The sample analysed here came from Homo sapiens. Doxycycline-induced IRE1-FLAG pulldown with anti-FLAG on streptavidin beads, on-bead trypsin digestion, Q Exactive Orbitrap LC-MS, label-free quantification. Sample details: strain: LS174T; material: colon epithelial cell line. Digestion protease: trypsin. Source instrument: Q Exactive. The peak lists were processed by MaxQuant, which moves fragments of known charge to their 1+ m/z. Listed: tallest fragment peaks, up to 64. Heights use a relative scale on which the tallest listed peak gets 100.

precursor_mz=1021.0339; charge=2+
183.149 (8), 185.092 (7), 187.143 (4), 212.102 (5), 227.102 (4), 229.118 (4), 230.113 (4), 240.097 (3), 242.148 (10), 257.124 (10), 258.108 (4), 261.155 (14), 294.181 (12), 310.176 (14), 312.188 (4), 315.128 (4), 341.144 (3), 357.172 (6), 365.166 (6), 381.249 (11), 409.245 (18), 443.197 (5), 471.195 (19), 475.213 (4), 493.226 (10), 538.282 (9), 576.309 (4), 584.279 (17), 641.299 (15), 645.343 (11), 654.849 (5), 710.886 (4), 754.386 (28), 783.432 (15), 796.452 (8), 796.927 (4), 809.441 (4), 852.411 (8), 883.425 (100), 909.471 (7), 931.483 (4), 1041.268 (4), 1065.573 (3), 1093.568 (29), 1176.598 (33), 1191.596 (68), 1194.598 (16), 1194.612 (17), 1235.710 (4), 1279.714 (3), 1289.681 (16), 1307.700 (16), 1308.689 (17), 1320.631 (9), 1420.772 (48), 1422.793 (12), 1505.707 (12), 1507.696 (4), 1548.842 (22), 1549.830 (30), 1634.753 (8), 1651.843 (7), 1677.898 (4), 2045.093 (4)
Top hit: DFAHLGLEPITLLQQTTSG [99%]
Modifications: none
Molecular formula: C91H145N23O30
Precursor error: +0.2 ppm
Bond coverage: 11 of 18
From protein: Serine/threonine-protein kinase/endoribonuclease IRE1 (ERN1, O75460)
Position in protein: 657-675
Cleavage: one end was not made by the enzyme
Assignments: 212.102 (QT-18 internal), 227.102 (EP internal), 230.113 (QT internal), 242.148 (LQ internal), 257.124 (QQ internal), 365.166 (y4), 471.195 (b4), 475.213 (y5-18), 493.226 (y5), 538.282 (b10-18^2+), 584.279 (b5), 641.299 (b6), 645.343 (b12-18^2+), 710.886 (b13^2+), 754.386 (b7), 883.425 (b8), 931.483 (y9-17), 1065.573 (a10), 1093.568 (b10), 1176.598 (b11-18), 1194.612 (b11), 1289.681 (b12-18), 1307.700 (b12), 1420.772 (b13), 1548.842 (b14)